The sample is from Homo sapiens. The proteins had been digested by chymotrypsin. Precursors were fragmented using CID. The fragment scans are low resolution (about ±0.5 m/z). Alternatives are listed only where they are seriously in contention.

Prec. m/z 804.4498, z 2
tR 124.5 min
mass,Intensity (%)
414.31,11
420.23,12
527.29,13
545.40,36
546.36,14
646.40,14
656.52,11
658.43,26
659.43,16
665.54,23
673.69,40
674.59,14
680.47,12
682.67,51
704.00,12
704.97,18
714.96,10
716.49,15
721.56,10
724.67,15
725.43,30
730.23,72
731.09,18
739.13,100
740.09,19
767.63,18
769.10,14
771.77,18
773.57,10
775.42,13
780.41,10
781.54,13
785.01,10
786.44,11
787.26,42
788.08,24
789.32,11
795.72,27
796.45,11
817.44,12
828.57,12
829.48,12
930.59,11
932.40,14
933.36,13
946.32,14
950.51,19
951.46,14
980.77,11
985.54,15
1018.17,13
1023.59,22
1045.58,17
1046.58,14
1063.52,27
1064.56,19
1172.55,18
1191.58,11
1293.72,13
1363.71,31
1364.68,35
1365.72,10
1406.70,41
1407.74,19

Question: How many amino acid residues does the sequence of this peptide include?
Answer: Residue count: 15.

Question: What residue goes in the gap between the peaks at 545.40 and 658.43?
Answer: The match is leucine or isoleucine (L/I): gap 113.03, residue mass 113.08.

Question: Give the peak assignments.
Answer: {"545.40": "y5", "658.43": "y6 +I", "828.57": "y8 +GI", "780.41": "b7", "950.51": "b9 +GI", "1063.52": "b10 +I", "1191.58": "b11 +K", "1363.71": "b13 +TA", "682.67": "b13²⁺", "739.13": "b14²⁺ +L", "932.40": "b9-H2O", "1045.58": "b10-H2O", "795.72": "precursor-H2O²⁺", "546.36": "y5 isotope", "951.46": "b9 isotope", "1046.58": "b10-H2O isotope", "1064.56": "b10 isotope"}

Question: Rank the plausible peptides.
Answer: FSVESETGIIKTALL
Confidence: 99%

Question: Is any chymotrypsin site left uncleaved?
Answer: 2: after F1 and L14.

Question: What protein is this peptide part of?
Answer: Cadherin-6 (CDH6, P55285), residues 208 to 222.

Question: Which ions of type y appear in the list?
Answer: y5, y6 and y8.

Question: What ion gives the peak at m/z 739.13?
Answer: Identity of m/z 739.13: b14²⁺ - the first 14 residues (FSVESETGIIKTAL), charge 2+.